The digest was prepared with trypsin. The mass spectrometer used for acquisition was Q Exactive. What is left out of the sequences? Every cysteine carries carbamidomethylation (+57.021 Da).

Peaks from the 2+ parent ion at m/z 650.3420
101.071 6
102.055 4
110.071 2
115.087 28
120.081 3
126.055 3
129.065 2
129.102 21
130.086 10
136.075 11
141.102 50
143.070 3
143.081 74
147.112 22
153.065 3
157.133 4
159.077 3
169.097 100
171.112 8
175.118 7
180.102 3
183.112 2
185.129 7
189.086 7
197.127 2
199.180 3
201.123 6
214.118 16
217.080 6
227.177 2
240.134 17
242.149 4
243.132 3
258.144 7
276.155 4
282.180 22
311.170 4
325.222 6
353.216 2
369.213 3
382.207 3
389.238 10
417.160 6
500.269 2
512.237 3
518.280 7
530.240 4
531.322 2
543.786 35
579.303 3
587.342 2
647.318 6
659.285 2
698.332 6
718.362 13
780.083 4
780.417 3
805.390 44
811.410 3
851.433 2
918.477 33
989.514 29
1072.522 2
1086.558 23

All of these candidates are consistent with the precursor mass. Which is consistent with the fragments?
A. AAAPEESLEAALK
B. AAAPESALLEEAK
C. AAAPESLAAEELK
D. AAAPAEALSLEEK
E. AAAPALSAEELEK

Option E: AAAPALSAEELEK. For the b and y ions, the match counts are 9 for A, 8 for B, 10 for C, 12 for D and 16 for E.

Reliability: almost certain, 99%
Peak identities:
  102.055 imm(E)
  115.087 a2+
  129.102 y1-H2O+
  130.086 y1-NH3+
  141.102 internal AP-CO
  143.081 b2+
  147.112 y1+
  157.133 internal AL-CO
  159.077 internal SA
  169.097 internal AP
  183.112 internal LS-H2O
  185.129 internal AL
  201.123 internal LS
  214.118 b3+
  240.134 internal AAP
  243.132 internal EL
  258.144 y2-H2O+
  276.155 y2+
  282.180 internal PAL
  311.170 b4+
  353.216 internal APAL
  369.213 internal PALS
  382.207 b5+
  389.238 y3+
  417.160 internal SAEE
  500.269 y4-H2O+
  518.280 y4+
  543.786 y10++
  579.303 y11++
  647.318 y5+
  718.362 y6+
  805.390 y7+
  918.477 y8+
  989.514 y9+
  1086.558 y10+